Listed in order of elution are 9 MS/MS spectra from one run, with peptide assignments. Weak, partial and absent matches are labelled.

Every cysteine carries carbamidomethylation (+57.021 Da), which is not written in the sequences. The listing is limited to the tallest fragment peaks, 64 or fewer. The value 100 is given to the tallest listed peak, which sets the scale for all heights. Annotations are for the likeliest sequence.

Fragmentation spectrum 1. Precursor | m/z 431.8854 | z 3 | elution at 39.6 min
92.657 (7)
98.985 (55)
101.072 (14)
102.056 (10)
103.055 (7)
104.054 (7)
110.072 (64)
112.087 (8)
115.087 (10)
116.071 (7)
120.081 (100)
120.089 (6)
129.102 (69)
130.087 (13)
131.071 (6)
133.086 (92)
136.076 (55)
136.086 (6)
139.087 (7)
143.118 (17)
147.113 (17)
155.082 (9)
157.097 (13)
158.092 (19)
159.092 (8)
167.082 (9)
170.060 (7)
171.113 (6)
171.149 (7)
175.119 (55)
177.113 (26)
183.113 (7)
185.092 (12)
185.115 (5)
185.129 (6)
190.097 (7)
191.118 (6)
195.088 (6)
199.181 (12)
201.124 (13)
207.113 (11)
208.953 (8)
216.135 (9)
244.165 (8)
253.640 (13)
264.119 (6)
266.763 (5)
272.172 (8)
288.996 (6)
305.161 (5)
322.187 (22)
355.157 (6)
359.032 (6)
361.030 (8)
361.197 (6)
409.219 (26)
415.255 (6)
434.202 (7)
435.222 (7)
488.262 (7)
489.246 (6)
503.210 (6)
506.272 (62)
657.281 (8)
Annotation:
120.08  immonium F
506.27  y4
175.12  y1
409.22  y3
322.19  y2
158.09  y1-NH3
253.64  y4++
216.14  b2
657.28  b7-H2O
112.09  immonium R-NH3
488.26  y4-H2O
489.25  y4-NH3
503.21  b5
305.16  y2-NH3
Matches:
  SKGDDATLPSFR (confidence 99%)
PTMs: none; Molecular formula: C55H88N16O20; Calculated monoisotopic mass: 1292.6361 Da; Bond coverage: 6 of 11; Species: Homo sapiens; Residues whose order the peaks leave open: S1-K2, G3-D5, A6-L8

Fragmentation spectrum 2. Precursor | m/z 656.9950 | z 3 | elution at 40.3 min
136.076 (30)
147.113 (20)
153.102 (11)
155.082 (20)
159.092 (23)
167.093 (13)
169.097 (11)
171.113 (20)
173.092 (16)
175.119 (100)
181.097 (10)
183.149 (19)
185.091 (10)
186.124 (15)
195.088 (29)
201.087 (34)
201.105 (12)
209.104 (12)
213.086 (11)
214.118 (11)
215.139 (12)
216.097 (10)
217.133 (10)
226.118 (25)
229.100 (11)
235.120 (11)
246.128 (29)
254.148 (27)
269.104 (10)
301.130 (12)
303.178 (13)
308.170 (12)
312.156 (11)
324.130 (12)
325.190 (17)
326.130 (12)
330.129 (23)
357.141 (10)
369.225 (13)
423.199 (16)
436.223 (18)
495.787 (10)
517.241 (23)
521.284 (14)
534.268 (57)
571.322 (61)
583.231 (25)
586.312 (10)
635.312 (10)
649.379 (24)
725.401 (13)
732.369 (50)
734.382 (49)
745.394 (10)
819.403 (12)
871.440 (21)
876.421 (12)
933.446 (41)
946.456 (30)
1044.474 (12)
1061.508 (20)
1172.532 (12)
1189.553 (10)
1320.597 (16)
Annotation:
175.12  y1
534.27  y4
732.37  y6
933.45  y9
226.12  b2-NH3
649.38  b6
517.24  y4-NH3
1061.51  y10
325.19  b6++
1320.60  y12
1172.53  y11-NH3
308.17  internal LGH
1044.47  y10-NH3
819.40  y7
876.42  y8
326.13  internal GHM
635.31  y5
1189.55  y11
Matches:
  KNVLGHMQQGGSPTPFDR (confidence 99%)
PTMs: none; Molecular formula: C84H133N27O26S; Calculated monoisotopic mass: 1967.9636 Da; Bond coverage: 10 of 17; Species: Homo sapiens; Residues whose order the peaks leave open: K1-H6, P15-D17

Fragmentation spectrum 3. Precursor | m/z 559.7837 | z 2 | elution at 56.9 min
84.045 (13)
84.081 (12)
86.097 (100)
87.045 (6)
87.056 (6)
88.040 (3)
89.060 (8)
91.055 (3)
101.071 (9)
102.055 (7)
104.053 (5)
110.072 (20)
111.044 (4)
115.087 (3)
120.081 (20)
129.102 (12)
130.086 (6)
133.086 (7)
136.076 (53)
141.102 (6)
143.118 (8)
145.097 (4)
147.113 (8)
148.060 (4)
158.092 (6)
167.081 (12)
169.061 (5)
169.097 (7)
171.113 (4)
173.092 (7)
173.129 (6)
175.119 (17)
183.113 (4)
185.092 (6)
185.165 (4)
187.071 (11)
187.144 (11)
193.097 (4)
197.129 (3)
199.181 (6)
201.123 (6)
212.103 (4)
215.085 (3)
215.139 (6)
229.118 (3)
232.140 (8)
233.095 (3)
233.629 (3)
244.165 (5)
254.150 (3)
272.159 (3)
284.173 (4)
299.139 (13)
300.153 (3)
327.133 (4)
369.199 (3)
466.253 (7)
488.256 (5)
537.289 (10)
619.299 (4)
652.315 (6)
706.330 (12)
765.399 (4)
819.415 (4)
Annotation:
86.10  immonium L/I
175.12  y1
84.05  immonium E-H2O
706.33  y7
187.07  b2
232.14  y2
102.06  a1
87.06  immonium N
158.09  y1-NH3
488.26  y5
169.06  b2-H2O
104.05  immonium M
819.42  y8
619.30  y6
272.16  a3
300.15  b3
Matches:
  EGLLSMANAGR (confidence 99%)
PTMs: none; Molecular formula: C45H79N15O16S; Calculated monoisotopic mass: 1117.5550 Da; Bond coverage: 7 of 10; Species: Homo sapiens; Residues whose order the peaks leave open: E1-G2, A7-A9

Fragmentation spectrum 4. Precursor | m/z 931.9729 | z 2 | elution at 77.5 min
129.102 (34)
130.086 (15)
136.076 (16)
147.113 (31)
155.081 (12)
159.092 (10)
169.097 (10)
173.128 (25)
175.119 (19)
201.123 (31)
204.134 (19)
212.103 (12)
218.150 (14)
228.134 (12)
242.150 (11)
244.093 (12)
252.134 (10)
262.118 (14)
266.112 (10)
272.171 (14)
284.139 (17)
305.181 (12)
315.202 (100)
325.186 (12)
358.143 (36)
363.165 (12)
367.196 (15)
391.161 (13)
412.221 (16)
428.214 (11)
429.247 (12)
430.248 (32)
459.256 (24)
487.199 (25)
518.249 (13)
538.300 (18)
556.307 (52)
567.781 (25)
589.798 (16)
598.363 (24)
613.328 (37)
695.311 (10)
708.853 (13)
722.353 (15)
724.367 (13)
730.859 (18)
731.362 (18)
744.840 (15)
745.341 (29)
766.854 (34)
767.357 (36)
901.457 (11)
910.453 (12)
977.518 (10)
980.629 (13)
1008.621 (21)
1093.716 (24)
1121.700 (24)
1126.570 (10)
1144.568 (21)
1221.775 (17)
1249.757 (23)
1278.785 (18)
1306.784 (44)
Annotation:
556.31  b6
613.33  b7
175.12  y1
731.36  y14-NH3++ M+1
538.30  b6-H2O
730.86  y14-NH3++
724.37  b8-H2O
169.10  b2-NH3
Matches:
  KGAEGLGEEGGLHQDPLR (confidence 60%)
  PGPEPAPATDERDRVQK (confidence 5%)
Likely also present: TVLQRPLSLIQGPPGTGK (2+), giving y1 147.11, b2 201.12, y2 204.13, y3 305.18, y5 459.26, b5 598.36, b9 1008.62, b10 1121.70, b11 1249.76, b12 1306.78

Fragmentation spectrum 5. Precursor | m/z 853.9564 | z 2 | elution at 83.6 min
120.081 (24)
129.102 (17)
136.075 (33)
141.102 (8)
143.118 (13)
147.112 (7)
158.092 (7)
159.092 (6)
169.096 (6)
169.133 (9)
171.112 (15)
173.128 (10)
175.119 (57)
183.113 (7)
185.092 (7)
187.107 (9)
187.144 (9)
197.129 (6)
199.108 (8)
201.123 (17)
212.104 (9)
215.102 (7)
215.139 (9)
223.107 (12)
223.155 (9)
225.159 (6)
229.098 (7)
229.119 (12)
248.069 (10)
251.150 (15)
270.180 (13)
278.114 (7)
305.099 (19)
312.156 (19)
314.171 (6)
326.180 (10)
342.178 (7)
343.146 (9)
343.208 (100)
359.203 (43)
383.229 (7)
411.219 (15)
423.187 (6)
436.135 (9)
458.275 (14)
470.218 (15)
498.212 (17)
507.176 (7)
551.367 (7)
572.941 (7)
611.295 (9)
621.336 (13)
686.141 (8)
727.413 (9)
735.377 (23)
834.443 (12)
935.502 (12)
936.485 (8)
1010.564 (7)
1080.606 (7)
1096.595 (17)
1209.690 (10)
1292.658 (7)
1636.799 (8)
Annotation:
343.21  y3
175.12  y1
312.16  internal VDP
498.21  b4
470.22  a4
270.18  internal GLV
248.07  b2
326.18  y3-NH3
1209.69  y11
727.41  y7
343.15  b3-H2O
611.30  b5
158.09  y1-NH3
Matches:
  CSIHLQLQGLVDPAR (confidence 90%)
PTMs: only the fixed ones; Molecular formula: C73H123N23O22S; Calculated monoisotopic mass: 1705.8934 Da; Bond coverage: 6 of 14; Species: Homo sapiens; Residues whose order the peaks leave open: C1-S2, I3-H4, Q6-Q8, G9-D12, P13-A14

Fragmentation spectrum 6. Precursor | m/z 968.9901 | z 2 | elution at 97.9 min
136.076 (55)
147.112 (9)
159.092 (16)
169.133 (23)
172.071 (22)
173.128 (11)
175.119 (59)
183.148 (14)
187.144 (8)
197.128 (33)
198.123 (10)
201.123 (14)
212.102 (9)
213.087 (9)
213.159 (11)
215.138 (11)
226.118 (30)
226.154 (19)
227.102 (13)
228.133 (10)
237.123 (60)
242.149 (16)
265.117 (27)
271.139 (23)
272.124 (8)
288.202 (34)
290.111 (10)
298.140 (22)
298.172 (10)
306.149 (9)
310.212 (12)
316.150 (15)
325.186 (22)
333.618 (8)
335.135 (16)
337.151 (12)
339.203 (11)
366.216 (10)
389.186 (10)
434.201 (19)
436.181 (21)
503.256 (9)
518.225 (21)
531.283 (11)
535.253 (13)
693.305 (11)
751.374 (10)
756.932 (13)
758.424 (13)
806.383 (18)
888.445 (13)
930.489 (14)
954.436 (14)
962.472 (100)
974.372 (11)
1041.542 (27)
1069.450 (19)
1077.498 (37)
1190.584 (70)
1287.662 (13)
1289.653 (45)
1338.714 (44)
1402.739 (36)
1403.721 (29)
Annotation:
962.47  y8
1190.58  y10
237.12  a2
175.12  y1
136.08  immonium Y
1289.65  y11
1077.50  y9
1402.74  y12
265.12  b2
271.14  internal GNV
172.07  internal GN
436.18  b4
518.23  b5-NH3
434.20  internal YGNV
806.38  y6
242.15  internal IQ
335.14  internal YGN
535.25  b5
693.31  y5
213.16  internal VL
272.12  internal DGV
Matches:
  TYGNVLVLDGVIQCTER (confidence 99%)
PTMs: only the fixed ones; Molecular formula: C83H137N23O28S; Calculated monoisotopic mass: 1935.9724 Da; Bond coverage: 10 of 16; Species: Homo sapiens; Residues whose order the peaks leave open: T1-Y2, G3-N4, G10-V11, Q13-E16

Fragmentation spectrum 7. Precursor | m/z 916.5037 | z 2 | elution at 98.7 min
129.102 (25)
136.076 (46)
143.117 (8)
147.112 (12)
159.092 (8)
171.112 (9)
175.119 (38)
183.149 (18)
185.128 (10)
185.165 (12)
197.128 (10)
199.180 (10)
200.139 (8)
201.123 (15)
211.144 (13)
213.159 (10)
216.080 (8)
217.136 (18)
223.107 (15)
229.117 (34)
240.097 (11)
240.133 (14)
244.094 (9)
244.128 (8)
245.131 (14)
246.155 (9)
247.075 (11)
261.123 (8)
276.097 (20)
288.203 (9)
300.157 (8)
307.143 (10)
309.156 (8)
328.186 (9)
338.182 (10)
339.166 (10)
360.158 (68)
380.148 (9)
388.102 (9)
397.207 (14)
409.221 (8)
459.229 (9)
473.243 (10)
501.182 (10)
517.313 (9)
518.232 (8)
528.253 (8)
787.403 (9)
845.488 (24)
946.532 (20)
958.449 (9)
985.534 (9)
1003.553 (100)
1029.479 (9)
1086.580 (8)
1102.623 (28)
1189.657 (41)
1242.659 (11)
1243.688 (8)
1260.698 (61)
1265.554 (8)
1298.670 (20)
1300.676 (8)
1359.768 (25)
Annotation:
1003.55  y11
360.16  b3
1260.70  y14
1189.66  y13
175.12  y1
229.12  b2
1102.62  y12
1359.77  y15
845.49  y9
946.53  y10
217.14  internal ML-CO
201.12  a2
245.13  internal ML
185.17  internal LV-CO
1242.66  y14-H2O
247.08  internal DM
185.13  internal IA
213.16  internal LV
473.24  b4
459.23  internal DMLV
985.53  y11-H2O
517.31  y5
246.16  y2
171.11  internal VA
1243.69  y14-NH3
143.12  internal VA-CO
244.13  internal SVG
Matches:
  LDMLVASVGTGGTITGIAR (confidence 99%)
PTMs: none; Molecular formula: C78H138N22O26S; Calculated monoisotopic mass: 1830.9873 Da; Bond coverage: 12 of 18; Species: Homo sapiens; Residues whose order the peaks leave open: L1-D2, G11-I14, T15-I17

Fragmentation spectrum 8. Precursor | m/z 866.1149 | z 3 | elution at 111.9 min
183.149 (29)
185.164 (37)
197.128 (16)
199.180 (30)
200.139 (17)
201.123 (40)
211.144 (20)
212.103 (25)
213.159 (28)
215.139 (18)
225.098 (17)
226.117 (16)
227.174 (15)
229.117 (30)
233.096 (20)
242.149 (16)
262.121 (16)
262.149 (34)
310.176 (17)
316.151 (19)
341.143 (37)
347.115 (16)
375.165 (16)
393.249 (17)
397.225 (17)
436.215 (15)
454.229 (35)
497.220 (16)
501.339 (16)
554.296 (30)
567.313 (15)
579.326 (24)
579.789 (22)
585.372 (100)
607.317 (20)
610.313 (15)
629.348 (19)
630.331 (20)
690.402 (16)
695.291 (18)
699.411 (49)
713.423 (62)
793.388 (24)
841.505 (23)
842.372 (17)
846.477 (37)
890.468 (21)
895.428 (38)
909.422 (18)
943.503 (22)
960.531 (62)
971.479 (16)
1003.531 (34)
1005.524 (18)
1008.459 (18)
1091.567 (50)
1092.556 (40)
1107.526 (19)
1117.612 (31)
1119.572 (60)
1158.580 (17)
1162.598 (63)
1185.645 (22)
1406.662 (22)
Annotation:
585.37  y5
1162.60  y10
960.53  y8
1091.57  y9
699.41  y6
846.48  y7
262.15  y2
943.50  y8-NH3
579.79  b10++
316.15  internal VES
629.35  b5
1158.58  b10
Matches:
  KKGWEVVESDLYAMNFNPIISR (confidence 90%)
PTMs: none; Molecular formula: C118H182N30O34S; Calculated monoisotopic mass: 2595.3155 Da; Bond coverage: 9 of 21; Species: Homo sapiens; Residues whose order the peaks leave open: K1-E5, V6-D10, L11-Y12, P18-I20, S21-R22

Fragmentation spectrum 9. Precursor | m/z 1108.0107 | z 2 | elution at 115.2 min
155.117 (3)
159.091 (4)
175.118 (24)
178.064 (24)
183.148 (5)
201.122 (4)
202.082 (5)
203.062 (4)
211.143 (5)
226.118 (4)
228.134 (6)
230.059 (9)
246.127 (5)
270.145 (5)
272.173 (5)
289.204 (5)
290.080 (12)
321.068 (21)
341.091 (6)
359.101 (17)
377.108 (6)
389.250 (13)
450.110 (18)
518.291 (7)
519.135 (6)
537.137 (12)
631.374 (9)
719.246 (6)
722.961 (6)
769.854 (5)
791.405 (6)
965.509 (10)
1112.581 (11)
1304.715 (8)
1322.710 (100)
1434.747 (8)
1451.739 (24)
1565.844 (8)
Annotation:
1322.71  y11
1451.74  y12
175.12  y1
321.07  b2
450.11  b3
389.25  y3
290.08  internal CE
537.14  b4
1112.58  y9
965.51  y8
631.37  y5
1304.72  y11-H2O
518.29  y4
228.13  internal NL
519.14  b4-H2O
211.14  internal PL
202.08  internal SN
183.15  internal PL-CO
Matches:
  CCESNLEPLFNGYIETLR (confidence 99%)
PTMs: only the fixed ones; Molecular formula: C95H147N25O32S2; Calculated monoisotopic mass: 2214.0085 Da; Bond coverage: 11 of 17; Residues whose order the peaks leave open: N5-L6, P8-L9, N11-Y13, T16-L17

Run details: Organism(s): Homo sapiens. Whole-cell protein extraction, FASP digestion with trypsin, C18 desalting; nanoLC C18 with 2 h gradient, Q Exactive top-10 DDA, MaxQuant label-free quantification (MaxLFQ). Sample conditions: strain: MO3.13 oligodendroglial cell line; material: cells; treatment: untreated control; medium: DMEM high glucose with 10% FBS. The digesting enzyme was trypsin. MS instrument: Q Exactive | fragmentation: HCD.